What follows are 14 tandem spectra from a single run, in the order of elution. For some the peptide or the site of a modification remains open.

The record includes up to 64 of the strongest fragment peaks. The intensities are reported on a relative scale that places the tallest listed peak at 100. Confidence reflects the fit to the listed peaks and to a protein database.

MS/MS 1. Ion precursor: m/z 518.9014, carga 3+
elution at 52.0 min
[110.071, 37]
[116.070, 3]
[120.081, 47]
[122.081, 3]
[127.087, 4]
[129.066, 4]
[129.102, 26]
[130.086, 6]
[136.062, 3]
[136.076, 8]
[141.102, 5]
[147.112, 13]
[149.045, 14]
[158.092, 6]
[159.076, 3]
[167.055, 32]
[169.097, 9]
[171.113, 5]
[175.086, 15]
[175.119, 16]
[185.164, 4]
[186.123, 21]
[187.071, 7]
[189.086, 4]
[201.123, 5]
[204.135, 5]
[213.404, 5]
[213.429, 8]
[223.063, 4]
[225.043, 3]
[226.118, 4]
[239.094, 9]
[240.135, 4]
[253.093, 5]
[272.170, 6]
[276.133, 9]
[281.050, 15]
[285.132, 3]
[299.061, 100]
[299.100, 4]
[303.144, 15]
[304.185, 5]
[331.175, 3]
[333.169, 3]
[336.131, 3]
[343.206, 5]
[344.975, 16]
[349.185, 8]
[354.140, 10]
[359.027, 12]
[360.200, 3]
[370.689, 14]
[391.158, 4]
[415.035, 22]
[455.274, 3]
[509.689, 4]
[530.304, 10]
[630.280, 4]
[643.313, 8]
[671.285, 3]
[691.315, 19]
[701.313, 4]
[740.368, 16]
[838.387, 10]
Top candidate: NVHDNHFC[Carboxymethyl]AVNAR
Estimated probability: 99%
PTMs: carboxymethylation on C8 | Intensity explained: 25%
Labelled peaks: 120.08 [immonium F]; 110.07 [immonium H]; 186.12 [a2]; 691.32 [y6]; 175.12 [y1]; 530.30 [y5]; 838.39 [y7]; 158.09 [y1-NH3]; 360.20 [y3]; 671.29 [y11++]; 333.17 [b3-H2O]

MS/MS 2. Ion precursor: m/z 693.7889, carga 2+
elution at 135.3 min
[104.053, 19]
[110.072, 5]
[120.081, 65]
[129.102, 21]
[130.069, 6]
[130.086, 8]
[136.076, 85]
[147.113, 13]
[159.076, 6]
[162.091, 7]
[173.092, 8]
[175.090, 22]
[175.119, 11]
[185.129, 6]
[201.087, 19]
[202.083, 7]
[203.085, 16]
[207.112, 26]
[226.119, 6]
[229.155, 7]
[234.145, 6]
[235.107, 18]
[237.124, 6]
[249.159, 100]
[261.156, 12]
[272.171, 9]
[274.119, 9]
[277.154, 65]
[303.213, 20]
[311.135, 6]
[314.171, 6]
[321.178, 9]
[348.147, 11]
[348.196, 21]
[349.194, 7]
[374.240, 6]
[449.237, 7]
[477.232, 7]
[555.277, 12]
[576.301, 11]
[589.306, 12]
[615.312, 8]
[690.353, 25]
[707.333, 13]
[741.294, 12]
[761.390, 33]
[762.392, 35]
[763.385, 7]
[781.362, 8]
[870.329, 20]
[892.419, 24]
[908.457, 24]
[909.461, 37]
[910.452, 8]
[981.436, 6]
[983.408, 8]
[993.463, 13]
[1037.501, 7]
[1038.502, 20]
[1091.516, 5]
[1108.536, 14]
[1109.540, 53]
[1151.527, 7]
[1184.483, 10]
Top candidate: MASNLEC[Carboxymethyl]QMSSK
Estimated probability: 90%
PTMs: carboxymethylation on C7 | Intensity explained: 15% | Protein match: KIAA1549 like (KIAA1549L, A0A5F4WJC1)
Labelled peaks: 175.09 [a2]; 129.10 [y1-H2O]; 870.33 [y7]; 104.05 [immonium M]; 203.09 [b2]; 147.11 [y1]; 741.29 [y6]; 1184.48 [y10]; 321.18 [y3]; 983.41 [y8]; 130.09 [y1-NH3]; 234.15 [y2]
Another precursor seems to contribute: FSGTTGQMSDLNK (2+, m/z 693.32): 235.11 [b2]; 261.16 [y2]; 374.24 [y3]; 576.30 [y5]; 707.33 [y6]; 892.42 [y8]; 993.46 [y9]; 1151.53 [y11]

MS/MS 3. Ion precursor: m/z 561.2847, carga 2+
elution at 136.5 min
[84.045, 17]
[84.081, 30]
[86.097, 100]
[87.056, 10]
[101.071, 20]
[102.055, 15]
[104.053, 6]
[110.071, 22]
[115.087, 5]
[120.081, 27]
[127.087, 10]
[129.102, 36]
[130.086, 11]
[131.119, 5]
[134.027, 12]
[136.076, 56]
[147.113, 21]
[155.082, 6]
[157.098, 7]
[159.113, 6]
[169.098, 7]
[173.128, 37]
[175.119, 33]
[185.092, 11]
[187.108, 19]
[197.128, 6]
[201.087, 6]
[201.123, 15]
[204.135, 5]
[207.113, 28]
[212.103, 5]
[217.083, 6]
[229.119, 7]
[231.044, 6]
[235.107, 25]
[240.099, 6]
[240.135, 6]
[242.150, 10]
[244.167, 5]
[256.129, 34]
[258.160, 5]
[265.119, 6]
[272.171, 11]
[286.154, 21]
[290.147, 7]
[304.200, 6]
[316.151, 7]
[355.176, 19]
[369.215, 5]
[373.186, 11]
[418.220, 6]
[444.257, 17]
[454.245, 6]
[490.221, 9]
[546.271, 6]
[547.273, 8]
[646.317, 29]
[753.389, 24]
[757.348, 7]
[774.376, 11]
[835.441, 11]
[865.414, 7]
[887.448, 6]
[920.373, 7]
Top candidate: AYLQGVAEDR
Estimated probability: 99%
PTMs: none | Intensity explained: 38%
Labelled peaks: 86.10 [immonium L/I]; 136.08 [immonium Y]; 175.12 [y1]; 646.32 [y6]; 207.11 [a2]; 235.11 [b2]; 101.07 [immonium Q]; 84.05 [immonium E-H2O]; 102.06 [immonium E]; 774.38 [y7]; 490.22 [y4]; 757.35 [y7-NH3]; 290.15 [y2]; 887.45 [y8]

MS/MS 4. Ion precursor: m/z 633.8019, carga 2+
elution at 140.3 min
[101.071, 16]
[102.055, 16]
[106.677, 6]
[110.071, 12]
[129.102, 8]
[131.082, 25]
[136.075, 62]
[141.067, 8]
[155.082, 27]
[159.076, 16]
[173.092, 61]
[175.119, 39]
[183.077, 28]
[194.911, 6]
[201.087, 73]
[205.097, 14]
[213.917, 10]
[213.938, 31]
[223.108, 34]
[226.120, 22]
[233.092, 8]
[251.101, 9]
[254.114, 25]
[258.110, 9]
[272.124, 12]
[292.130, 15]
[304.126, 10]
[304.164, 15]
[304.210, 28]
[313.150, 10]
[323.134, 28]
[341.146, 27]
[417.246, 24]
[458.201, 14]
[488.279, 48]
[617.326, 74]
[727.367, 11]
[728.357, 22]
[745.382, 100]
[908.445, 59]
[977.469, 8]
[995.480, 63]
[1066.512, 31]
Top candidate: EAASYQEALER
Estimated probability: 99%
PTMs: none | Intensity explained: 81% | Protein match: Glial fibrillary acidic protein (GFAP, A0A8I3WB40)
Labelled peaks: 745.38 [y6]; 617.33 [y5]; 201.09 [b2]; 995.48 [y8]; 136.08 [immonium Y]; 173.09 [a2]; 908.45 [y7]; 488.28 [y4]; 175.12 [y1]; 223.11 [SY-CO internal]; 1066.51 [y9]; 183.08 [b2-H2O]; 341.15 [b4-H2O]; 254.11 [b3-H2O]; 131.08 [AS-CO internal]; 417.25 [y3]; 728.36 [y6-NH3]; 102.06 [a1]; 159.08 [AS internal]; 101.07 [immonium Q]; 304.16 [y2]; 292.13 [YQ internal]; 272.12 [b3]; 727.37 [y6-H2O]; 251.10 [SY internal]; 258.11 [QE internal]; 141.07 [AS-H2O internal]; 233.09 [SY-H2O internal]; 977.47 [y8-H2O]

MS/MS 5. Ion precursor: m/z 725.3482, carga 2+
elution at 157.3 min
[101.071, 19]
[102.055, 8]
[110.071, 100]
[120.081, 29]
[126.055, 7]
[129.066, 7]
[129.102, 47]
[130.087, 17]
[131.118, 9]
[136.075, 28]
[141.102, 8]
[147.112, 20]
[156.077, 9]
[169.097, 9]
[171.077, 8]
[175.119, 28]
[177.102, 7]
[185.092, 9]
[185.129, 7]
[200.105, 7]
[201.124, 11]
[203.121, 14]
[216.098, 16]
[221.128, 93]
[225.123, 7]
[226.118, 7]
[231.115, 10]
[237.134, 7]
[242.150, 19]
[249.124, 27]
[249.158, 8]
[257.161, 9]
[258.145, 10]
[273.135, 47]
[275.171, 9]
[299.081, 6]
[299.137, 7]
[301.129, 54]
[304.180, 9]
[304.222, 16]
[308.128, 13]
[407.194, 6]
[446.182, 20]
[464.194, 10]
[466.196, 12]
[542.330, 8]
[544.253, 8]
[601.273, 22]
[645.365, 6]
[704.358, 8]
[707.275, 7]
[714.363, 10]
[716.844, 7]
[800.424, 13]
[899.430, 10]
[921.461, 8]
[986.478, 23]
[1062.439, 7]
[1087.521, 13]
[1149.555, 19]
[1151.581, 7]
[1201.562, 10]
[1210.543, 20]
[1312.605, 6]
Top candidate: TFNTSNALGHVC[Carboxymethyl]K
Estimated probability: 90%
Close rivals: HYYWGGSGPGIQK, probability 5%
Another sequence also explains some of the peaks.
PTMs: carboxymethylation on C12 | Intensity explained: 49% | Protein match: Sorbin and SH3 domain containing 1 (SORBS1, F7IA03)
Labelled peaks for the first candidate: 110.07 [immonium H]; 221.13 [a2]; 129.10 [y1-H2O]; 120.08 [immonium F]; 249.12 [b2]; 986.48 [y9]; 601.27 [y5]; 147.11 [y1]; 242.15 [ALG internal]; 130.09 [y1-NH3]; 216.10 [NT internal]; 1087.52 [y10]; 308.13 [y2]; 1201.56 [y11]; 714.36 [y6]; 231.12 [b2-H2O]; 899.43 [y8]; 544.25 [y4]; 185.13 [AL internal]; 716.84 [p-NH3++]; 237.13 [HV internal]; 407.19 [y3]

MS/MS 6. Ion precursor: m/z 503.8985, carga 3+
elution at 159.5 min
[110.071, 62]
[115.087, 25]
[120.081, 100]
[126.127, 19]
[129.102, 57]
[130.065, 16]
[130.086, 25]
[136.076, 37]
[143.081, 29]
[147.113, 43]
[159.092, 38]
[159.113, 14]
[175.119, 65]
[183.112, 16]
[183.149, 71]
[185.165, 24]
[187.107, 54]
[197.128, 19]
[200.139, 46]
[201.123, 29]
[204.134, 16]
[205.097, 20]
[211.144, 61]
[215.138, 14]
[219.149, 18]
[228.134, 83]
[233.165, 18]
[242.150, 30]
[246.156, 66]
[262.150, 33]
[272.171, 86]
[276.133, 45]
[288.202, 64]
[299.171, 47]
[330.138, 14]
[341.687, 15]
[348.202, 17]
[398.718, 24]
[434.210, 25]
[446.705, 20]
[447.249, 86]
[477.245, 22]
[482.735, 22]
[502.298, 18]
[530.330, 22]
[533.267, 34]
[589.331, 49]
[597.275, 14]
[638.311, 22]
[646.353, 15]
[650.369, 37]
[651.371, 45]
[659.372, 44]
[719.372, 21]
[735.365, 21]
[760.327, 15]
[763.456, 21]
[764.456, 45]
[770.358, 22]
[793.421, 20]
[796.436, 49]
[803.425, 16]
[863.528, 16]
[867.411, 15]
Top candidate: WTEEPPPSLHC[Carboxymethyl]R
Estimated probability: 90%
PTMs: carboxymethylation on C11 | Intensity explained: 11% | Protein match: Trafficking protein particle complex subunit 10 (TRAPPC10, U3EYQ7)
Labelled peaks: 175.12 [y1]; 110.07 [immonium H]; 159.09 [immonium W]; 434.21 [y7++]; 482.74 [y8++]; 770.36 [y6]; 867.41 [y7]

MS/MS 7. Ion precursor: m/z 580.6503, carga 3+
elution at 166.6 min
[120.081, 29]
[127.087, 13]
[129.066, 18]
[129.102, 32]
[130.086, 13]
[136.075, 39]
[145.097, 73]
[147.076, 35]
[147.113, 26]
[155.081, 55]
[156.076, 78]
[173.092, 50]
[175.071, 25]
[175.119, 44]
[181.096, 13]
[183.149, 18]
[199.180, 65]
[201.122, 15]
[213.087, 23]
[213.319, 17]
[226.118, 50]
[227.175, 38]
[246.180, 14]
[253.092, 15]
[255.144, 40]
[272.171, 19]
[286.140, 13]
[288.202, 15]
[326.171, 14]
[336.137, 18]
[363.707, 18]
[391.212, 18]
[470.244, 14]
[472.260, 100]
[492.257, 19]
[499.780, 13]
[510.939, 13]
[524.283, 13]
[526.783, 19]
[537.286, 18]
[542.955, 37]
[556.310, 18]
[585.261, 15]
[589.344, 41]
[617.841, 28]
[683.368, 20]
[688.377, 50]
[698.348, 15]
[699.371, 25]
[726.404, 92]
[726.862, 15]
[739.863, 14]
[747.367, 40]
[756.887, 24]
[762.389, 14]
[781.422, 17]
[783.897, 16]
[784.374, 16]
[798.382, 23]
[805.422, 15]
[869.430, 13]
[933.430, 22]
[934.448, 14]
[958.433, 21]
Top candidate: LPDYPRPGRPVPGYR
Estimated probability: 90%
PTMs: none | Intensity explained: 25% | Protein match: Contactin-associated protein 1 (CNTNAP1, U3F7V4)
Labelled peaks: 472.26 [y12+++]; 688.38 [y6]; 175.12 [y1]; 136.08 [immonium Y]; 542.96 [y14+++]; 617.84 [y11-NH3++]; 699.37 [y12-NH3++]; 756.89 [y13-NH3++]; 526.78 [b9++]; 492.26 [y4]; 183.15 [a2]; 805.42 [y14-NH3++]; 326.17 [b3]; 499.78 [y9++]

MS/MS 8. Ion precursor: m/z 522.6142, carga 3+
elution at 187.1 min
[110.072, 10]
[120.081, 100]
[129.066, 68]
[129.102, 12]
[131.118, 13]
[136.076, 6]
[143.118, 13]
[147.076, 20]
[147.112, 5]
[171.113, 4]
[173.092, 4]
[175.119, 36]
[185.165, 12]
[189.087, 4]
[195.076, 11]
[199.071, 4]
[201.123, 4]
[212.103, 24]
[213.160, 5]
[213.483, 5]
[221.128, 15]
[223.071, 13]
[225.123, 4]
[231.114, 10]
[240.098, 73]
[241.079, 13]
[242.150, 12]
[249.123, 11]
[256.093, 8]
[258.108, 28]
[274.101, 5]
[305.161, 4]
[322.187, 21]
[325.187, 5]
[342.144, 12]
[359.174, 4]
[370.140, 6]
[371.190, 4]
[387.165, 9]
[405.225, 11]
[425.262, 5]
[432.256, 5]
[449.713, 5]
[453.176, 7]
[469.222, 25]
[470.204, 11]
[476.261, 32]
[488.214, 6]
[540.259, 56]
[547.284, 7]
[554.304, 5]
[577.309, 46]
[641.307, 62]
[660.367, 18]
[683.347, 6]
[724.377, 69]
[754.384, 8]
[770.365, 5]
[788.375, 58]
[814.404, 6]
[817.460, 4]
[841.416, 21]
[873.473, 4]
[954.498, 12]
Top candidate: LQEAGILSAEELHR
Estimated probability: 90%
PTMs: none | Intensity explained: 11% | Protein match: Plectin (PLEC, A0A5F4WBT7)
Labelled peaks: 175.12 [y1]; 841.42 [y7]; 954.50 [y8]; 242.15 [b2]; 110.07 [immonium H]; 754.38 [y6]; 683.35 [y5]; 554.30 [y4]; 425.26 [y3]; 225.12 [b2-NH3]; 371.19 [b3]

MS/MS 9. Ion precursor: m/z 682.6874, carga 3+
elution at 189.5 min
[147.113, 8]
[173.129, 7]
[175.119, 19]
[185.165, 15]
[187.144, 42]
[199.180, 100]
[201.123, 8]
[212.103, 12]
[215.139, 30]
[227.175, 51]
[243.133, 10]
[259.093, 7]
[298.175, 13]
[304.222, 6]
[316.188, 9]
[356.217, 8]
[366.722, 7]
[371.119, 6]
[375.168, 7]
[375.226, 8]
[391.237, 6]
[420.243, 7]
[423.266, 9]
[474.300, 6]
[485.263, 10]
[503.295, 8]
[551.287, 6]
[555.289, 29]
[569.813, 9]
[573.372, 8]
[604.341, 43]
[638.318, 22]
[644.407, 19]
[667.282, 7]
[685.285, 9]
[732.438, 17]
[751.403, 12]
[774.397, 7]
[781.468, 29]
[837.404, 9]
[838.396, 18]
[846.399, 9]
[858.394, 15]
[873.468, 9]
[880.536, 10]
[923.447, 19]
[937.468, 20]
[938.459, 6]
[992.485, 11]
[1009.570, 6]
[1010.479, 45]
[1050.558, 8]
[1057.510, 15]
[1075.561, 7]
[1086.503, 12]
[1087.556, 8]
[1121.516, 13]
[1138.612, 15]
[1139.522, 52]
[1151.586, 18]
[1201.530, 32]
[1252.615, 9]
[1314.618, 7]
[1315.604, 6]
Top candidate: LQDRDTEIDDLKTQLSR
Estimated probability: 99%
PTMs: none | Intensity explained: 17%
Labelled peaks: 604.34 [y5]; 1201.53 [b10]; 175.12 [y1]; 732.44 [y6]; 858.39 [b7]; 1086.50 [b9]; 423.27 [y7++]; 503.30 [y4]; 366.72 [y6++]; 1314.62 [b11]; 1075.56 [y9]

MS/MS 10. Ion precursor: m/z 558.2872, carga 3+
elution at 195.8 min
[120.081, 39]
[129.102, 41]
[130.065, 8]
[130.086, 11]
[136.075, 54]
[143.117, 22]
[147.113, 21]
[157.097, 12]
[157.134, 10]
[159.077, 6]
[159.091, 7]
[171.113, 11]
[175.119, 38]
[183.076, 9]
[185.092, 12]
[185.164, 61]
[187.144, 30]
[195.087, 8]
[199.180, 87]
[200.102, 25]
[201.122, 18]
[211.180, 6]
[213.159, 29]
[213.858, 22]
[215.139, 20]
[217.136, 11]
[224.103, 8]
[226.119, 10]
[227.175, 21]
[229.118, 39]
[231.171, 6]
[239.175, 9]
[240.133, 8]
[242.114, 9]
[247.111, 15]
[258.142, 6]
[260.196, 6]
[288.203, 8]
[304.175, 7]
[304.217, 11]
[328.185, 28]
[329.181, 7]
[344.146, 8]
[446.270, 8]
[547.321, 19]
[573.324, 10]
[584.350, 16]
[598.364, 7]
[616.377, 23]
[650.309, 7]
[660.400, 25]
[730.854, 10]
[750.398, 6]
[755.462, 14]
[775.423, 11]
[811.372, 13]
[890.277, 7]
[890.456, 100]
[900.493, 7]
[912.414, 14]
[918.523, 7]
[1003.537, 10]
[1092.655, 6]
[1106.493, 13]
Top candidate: VLPSGIGHTTNC[Carboxymethyl]FLR
Estimated probability: 90%
PTMs: carboxymethylation on C12 | Intensity explained: 19%
Labelled peaks: 185.16 [a2]; 120.08 [immonium F]; 175.12 [y1]; 213.16 [b2]; 912.41 [y7]; 811.37 [y6]; 1106.49 [y9]; 730.85 [y13++]; 288.20 [y2]

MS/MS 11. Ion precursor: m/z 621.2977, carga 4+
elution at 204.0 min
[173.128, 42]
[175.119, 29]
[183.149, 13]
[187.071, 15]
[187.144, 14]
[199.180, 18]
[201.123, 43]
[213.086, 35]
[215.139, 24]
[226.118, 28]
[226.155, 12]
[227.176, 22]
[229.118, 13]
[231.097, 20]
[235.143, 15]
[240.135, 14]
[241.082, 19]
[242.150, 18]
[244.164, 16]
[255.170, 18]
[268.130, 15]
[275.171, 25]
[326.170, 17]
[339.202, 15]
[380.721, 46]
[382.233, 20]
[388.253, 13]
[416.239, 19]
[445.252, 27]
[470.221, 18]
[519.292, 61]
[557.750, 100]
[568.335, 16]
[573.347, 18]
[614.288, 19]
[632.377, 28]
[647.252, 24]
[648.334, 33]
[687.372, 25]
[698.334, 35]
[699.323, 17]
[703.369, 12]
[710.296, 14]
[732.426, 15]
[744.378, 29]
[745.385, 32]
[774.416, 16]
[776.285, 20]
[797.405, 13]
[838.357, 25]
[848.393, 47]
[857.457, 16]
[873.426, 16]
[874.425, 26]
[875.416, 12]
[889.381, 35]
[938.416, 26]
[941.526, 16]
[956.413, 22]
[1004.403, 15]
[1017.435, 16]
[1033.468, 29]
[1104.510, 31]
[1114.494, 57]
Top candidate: EEPKEDIDVSILPQLEHC[Carboxymethyl]SSR
Estimated probability: 90%
PTMs: carboxymethylation on C18 | Intensity explained: 31% | Protein match: Gamma-aminobutyric acid type B receptor subunit 1 (GABBR1, A0A2R8MPD9)
Labelled peaks: 557.75 [y9++]; 1114.49 [y9]; 889.38 [y7]; 698.33 [PKEDID internal]; 175.12 [y1]; 938.42 [b8-H2O]; 647.25 [y5]; 956.41 [b8]; 776.29 [y6]; 231.10 [a2]; 241.08 [b2-H2O]; 614.29 [y10++]; 470.22 [PKED internal]; 1017.44 [y8]; 339.20 [LPQ internal]; 710.30 [b6-H2O]; 797.41 [b14++]

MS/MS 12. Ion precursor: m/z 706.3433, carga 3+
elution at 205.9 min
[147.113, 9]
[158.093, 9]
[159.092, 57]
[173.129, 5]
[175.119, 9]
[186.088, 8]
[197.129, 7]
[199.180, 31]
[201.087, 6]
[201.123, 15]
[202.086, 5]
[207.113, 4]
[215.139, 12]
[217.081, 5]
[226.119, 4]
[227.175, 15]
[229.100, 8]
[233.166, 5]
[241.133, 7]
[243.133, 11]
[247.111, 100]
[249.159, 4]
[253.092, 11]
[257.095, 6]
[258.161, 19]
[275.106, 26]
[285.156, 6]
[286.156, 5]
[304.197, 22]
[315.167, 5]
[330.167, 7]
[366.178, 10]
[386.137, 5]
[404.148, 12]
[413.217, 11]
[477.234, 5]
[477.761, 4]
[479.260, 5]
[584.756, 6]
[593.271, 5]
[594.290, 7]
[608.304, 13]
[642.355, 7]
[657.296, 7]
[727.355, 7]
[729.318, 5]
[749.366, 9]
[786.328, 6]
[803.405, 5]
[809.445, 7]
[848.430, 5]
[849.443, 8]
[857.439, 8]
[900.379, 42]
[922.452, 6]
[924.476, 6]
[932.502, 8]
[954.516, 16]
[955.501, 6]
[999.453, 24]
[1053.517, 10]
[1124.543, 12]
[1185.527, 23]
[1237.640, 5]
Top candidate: C[Carboxymethyl]LELFSELAEDKENYKK
Estimated probability: 99%
PTMs: carboxymethylation on C1 | Intensity explained: 30%
Labelled peaks: 247.11 [a2]; 275.11 [b2]; 404.15 [b3]; 1124.54 [y9]; 1053.52 [y8]; 147.11 [y1]; 857.44 [y14++]; 727.36 [y12++]; 809.45 [y6]; 330.17 [SEL internal]; 924.48 [y7]; 257.10 [b2-H2O]; 386.14 [b3-H2O]; 1237.64 [y10]; 848.43 [y14-H2O++]; 477.23 [ELFS internal]

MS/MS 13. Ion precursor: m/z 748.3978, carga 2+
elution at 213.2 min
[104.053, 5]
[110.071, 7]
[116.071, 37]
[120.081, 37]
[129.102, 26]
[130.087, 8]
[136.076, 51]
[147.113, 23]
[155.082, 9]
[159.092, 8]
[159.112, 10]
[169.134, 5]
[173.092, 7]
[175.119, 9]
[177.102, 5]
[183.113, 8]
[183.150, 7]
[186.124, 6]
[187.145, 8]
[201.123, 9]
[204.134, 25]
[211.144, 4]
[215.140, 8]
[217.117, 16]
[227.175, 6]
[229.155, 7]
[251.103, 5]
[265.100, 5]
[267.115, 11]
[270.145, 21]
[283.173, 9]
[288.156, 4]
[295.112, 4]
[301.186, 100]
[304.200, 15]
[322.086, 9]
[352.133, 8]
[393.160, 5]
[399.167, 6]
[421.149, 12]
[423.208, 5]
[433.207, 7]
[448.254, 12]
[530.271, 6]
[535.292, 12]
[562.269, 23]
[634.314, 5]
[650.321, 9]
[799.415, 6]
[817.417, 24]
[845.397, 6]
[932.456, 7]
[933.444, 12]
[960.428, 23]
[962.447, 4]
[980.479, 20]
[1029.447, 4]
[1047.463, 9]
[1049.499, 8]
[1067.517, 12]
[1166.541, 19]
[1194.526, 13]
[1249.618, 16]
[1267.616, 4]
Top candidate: KASGWSSIYSVTIP
Estimated probability: 90%
PTMs: none | Intensity explained: 29% | Protein match: Septin-8 (SEPTIN8, B0KWP7)
Labelled peaks: 136.08 [immonium Y]; 116.07 [y1]; 817.42 [b8]; 270.15 [b3-NH3]; 980.48 [b9]; 1249.62 [b12-H2O]; 1067.52 [b10]; 1049.50 [b10-H2O]; 159.09 [immonium W]; 183.11 [b2-NH3]; 229.16 [y2]; 799.42 [b8-H2O]; 530.27 [b5]; 634.31 [b12++]; 288.16 [SSI internal]; 1267.62 [b12]; 211.14 [y2-H2O]
Another precursor seems to contribute: MYGVLPWNSFPGK (2+, m/z 748.38): 147.11 [y1]; 204.13 [y2]; 295.11 [b2]; 301.19 [y3]; 352.13 [b3]; 448.25 [y4]; 932.46 [y8]

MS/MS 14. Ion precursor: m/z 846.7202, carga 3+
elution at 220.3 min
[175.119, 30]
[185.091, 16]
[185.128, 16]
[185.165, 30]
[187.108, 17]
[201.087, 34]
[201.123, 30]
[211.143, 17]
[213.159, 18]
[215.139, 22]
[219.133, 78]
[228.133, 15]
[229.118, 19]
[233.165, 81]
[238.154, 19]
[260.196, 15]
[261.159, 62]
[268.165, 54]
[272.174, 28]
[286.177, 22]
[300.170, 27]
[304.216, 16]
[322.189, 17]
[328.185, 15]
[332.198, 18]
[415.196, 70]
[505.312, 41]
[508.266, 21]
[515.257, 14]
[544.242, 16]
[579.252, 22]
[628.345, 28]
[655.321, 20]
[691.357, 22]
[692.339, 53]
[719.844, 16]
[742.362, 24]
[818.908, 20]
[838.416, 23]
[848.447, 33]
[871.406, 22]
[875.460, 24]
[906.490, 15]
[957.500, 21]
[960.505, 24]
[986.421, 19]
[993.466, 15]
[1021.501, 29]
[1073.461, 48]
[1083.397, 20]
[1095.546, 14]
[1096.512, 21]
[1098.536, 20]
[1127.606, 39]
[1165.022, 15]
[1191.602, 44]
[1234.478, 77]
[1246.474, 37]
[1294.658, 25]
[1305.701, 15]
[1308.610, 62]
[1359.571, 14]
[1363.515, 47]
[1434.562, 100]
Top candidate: AEMC[Carboxymethyl]C[Carboxymethyl]TALNSEHM[Oxidation]NTLLGNILK
Estimated probability: 45%
Close rivals: AEM[Oxidation]C[Carboxymethyl]C[Carboxymethyl]TALNSEHMNTLLGNILK, probability 15%
The doubt is over which residue is modified.
Labelled peaks for the first candidate: 201.09 [b2]; 848.45 [y15-NH3++]; 691.36 [y12-NH3++]; 260.20 [y2]

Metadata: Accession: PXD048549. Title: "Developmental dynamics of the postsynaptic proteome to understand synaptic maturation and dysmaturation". The study's record names Callithrix jacchus and Mus musculus. Sample conditions: health: normal; time: adult; extract: postsynaptic density fraction. Proteins were subjected to digestion with trypsin. Peptides were fragmented with HCD and the spectra were recorded on Q Exactive HF-X.